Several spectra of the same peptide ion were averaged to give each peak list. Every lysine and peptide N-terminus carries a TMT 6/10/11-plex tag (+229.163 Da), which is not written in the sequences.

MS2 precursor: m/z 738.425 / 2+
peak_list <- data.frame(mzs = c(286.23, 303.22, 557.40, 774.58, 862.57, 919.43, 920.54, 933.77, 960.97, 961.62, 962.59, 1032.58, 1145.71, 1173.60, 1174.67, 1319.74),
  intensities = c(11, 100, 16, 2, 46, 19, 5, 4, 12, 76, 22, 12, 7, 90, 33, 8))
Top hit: TILSFAVPDQR
Certainty: 0.99
Explained intensity: 94%; Backbone bonds with an ion: 5 of 10; Order not shown by the fragments: T1-I2, S4-A6, P8-D9, Q10-R11
Ions assigned: y8 919.43; y9 1032.58; b3 557.40; b6 862.57; b7 961.62; b9 1173.60; y2-NH3 286.23; b5-NH3 774.58; a7 933.77; y2 or a1 303.22; y8 13C 920.54; b7 13C 962.59; b9 13C 1174.67

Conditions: Source organism: Zea mays. Dissociation method: CID. Expect fragment mass errors of up to 0.5 m/z.